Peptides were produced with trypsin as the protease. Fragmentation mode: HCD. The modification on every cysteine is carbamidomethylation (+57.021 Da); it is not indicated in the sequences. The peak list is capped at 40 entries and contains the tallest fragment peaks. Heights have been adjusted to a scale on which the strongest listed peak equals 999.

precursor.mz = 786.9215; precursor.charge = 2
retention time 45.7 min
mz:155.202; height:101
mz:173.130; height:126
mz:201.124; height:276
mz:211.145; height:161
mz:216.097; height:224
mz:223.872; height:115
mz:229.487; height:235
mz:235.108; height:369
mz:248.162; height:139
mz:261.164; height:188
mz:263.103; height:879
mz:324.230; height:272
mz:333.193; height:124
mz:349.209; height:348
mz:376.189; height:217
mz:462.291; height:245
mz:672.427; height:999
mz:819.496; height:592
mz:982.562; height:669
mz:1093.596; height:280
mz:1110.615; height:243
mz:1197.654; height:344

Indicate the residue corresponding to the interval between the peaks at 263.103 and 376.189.
The two peaks differ by 113.086; this matches leucine or isoleucine (L/I), residue mass 113.084.

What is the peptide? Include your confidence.
FDLSQYFPLLTTK, probability 0.99

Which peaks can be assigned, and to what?
internal LS-CO (173.13); internal LS (201.12); internal PL (211.15); internal SQ (216.10); a2 (235.11); y2 (248.16); b2 (263.10); internal PLL (324.23); y3 (349.21); b3 (376.19); y4 (462.29); y6 (672.43); y7 (819.50); y8 (982.56); y9-NH3 (1093.60); y9 (1110.62); y10 (1197.65)

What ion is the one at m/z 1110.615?
The ion y9 accounts for m/z 1110.615: the last 9 residues (QYFPLLTTK), charge 1+.

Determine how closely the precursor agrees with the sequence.
The expected m/z is 786.9190, making the error +3.1 ppm.